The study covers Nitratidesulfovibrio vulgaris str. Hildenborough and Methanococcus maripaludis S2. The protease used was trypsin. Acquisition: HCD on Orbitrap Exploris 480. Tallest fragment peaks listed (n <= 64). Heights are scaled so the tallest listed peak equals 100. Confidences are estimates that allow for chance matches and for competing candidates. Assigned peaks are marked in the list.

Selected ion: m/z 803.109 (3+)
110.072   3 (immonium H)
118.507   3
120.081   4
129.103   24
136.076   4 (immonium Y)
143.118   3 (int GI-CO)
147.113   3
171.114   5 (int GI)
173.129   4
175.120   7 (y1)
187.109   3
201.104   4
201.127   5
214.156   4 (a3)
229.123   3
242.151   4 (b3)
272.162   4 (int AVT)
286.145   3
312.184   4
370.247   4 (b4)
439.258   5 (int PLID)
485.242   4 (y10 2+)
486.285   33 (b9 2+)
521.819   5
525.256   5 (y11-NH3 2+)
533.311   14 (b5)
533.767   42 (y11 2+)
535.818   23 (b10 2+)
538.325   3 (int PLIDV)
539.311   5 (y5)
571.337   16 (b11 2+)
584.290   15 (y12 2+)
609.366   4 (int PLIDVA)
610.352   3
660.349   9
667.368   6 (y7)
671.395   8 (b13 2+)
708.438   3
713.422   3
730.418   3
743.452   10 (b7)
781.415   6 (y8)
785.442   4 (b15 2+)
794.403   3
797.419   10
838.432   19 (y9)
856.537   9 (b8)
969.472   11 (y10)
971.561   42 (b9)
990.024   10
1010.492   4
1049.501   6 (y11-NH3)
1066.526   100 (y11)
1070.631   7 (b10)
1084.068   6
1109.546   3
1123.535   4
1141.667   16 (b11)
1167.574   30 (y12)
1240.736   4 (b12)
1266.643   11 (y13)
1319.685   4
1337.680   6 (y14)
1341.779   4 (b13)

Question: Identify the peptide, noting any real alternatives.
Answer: AGIKYPLIDVAVTPMGNGAGHAVR (confidence 0.99)

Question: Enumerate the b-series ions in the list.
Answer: b3, b4, b5, b7, b8, b9, b10, b11, b12, b13 and b15.

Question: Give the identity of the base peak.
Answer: m/z 1066.526 = y11; the last 11 residues (PMGNGAGHAVR), charge 1+.

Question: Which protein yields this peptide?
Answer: Tetrahydromethanopterin S-methyltransferase subunit H (mtrH, Q6LWY7, Methanococcus maripaludis), residues 187 to 210.